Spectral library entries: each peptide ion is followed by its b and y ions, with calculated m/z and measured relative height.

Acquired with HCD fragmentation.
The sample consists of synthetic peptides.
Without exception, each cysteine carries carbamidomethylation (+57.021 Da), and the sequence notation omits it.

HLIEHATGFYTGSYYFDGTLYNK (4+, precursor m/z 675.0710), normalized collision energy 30
147.1128 <17.1> <y1>, 251.1503 <24.3> <b2>, 261.1557 <34.3> <y2>, 315.6715 <4.3> <b5^2>
424.2191 <48.6> <y3>, 430.2247 <20.0> <b8^2>, 503.7589 <47.1> <b9^2>, 537.3031 <14.3> <y4>
585.2905 <51.4> <b10^2>, 630.3358 <5.7> <b5>, 635.8144 <31.4> <b11^2>, 638.3508 <5.7> <y5>
664.3251 <48.6> <b12^2>, 695.3723 <60.0> <y6>, 701.3729 <7.1> <b6>, 707.8411 <67.1> <b13^2>
789.3728 <21.4> <b14^2>, 810.3992 <100.0> <y7>, 859.4421 <5.7> <b8>, 870.9045 <7.1> <b15^2>
957.4677 <84.3> <y8>, 1006.5105 <31.4> <b9>, 1120.5310 <18.6> <y9>, 1169.5739 <4.3> <b10>

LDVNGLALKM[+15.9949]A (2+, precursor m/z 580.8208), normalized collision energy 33
229.1183 <100.0> <b2>, 237.0903 <56.0> <y2>, 328.1867 <11.0> <b3>, 365.1853 <73.0> <y3>
478.2694 <48.0> <y4>, 549.3065 <51.0> <y5>, 662.3906 <12.0> <y6>, 683.3723 <11.0> <b7>
719.4120 <40.0> <y7>, 833.4550 <48.0> <y8>, 932.5234 <20.0> <y9>, 1047.5503 <12.0> <y10>

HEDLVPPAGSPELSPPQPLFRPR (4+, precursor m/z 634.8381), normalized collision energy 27
267.1088 <4.4> <b2>, 297.6477 <1.1> <b5^2>, 346.1741 <9.9> <b6^2>, 369.8856 <1.1> <y9^3>
382.1357 <3.3> <b3>, 394.7005 <2.2> <b7^2>, 430.2191 <2.2> <b8^2>, 458.7298 <3.3> <b9^2>
495.2198 <18.7> <b4>, 505.7983 <2.2> <y8^2>, 511.9561 <64.8> <y13^3>, 540.9667 <2.2> <y14^3>
554.3247 <33.0> <y9^2>, 594.2882 <100.0> <b5>, 597.8408 <34.1> <y10^2>, 616.0038 <7.7> <y17^3>
648.3548 <97.8> <y18^3>, 654.3828 <30.8> <y11^2>, 691.3409 <3.3> <b6>, 718.9041 <14.3> <y12^2>
767.4304 <60.4> <y13^2>, 785.4781 <1.1> <y6>, 810.9465 <3.3> <y14^2>, 839.4572 <13.2> <y15^2>
859.4308 <4.4> <b8>, 874.9758 <9.9> <y16^2>, 916.4523 <4.4> <b9>, 923.5021 <19.8> <y17^2>
972.0285 <3.3> <y18^2>, 1003.4843 <13.2> <b10>